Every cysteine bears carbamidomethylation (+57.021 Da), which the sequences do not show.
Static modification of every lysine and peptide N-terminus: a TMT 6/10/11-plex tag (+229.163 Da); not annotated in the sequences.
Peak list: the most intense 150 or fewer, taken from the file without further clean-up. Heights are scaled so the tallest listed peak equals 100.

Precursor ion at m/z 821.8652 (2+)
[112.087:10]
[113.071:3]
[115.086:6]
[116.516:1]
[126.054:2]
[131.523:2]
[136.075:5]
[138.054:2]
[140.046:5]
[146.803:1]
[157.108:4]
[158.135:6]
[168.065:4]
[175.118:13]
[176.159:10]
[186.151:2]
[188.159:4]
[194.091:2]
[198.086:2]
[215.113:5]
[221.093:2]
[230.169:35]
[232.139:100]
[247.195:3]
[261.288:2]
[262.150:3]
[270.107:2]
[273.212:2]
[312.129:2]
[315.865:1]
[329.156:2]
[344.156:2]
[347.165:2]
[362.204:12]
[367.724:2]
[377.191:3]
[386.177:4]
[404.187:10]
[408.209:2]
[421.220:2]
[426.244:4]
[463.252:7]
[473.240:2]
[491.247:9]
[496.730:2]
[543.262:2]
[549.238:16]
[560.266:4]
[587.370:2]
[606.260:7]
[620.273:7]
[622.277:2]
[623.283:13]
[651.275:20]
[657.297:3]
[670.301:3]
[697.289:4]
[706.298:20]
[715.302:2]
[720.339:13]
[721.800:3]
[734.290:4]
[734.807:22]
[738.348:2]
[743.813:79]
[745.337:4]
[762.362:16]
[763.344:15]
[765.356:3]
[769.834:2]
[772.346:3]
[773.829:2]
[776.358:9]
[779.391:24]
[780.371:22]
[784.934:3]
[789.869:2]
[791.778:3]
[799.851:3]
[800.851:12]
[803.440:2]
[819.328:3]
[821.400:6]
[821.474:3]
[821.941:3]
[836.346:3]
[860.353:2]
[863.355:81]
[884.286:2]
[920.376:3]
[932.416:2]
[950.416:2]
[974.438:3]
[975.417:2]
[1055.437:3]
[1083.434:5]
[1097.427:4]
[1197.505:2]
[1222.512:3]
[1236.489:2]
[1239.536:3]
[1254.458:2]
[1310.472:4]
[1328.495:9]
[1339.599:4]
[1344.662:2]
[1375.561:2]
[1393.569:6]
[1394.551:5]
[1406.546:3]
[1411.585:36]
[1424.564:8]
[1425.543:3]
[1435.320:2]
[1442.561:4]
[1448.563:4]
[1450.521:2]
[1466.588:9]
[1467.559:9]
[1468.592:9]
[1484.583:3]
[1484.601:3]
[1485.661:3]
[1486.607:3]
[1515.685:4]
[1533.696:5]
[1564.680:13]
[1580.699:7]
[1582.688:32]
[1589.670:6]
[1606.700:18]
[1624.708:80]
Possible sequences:
#1 CTCPDGYRGDGR (confidence 0.99)
PTMs: only the fixed ones
Elemental formula: C62[13C]4H104N21[15N]O23S2
Mass error: -2.0 ppm
Bond coverage: 9 of 11
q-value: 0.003
Organism: Nematostella vectensis
Fragment assignments: 112.087 imm(R-NH3) | 136.075 imm(Y) | 157.108 y1-H2O | 175.118 y1 | 215.113 y2-NH3 | 221.093 internal-GY | 230.169 tag ion | 232.139 y2 | 270.107 internal-PDG | 329.156 y3-H2O | 347.165 y3 | 362.204 a1 | 377.191 internal-GYR | 386.177 y4-H2O | 404.187 y4 | 463.252 a2 | 473.240 b2-H2O | 491.247 b2 | 496.730 y9++ | 543.262 y5-NH3 | 620.273 b8++ | 623.283 a3 | 651.275 b3 | 697.289 b10-H2O++ | 706.298 b10++ | 734.807 b11++ | 762.362 y7-H2O | 763.344 y7-NH3 | 780.371 y7 | 863.355 b5 | 920.376 b6 | 974.438 y9-H2O | 975.417 y9-NH3 | 1055.437 a7 | 1083.434 b7 | 1222.512 b8-NH3 | 1236.489 y11-NH3 | 1239.536 b8 | 1393.569 b10-H2O | 1394.551 b10-NH3 | 1411.585 b10

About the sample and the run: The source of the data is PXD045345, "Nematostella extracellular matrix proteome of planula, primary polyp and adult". The sample was taken from Nematostella vectensis. Recorded for this sample: material: decellularized mesoglea (extracellular matrix). The digestion used trypsin. Spectra were acquired on Q Exactive.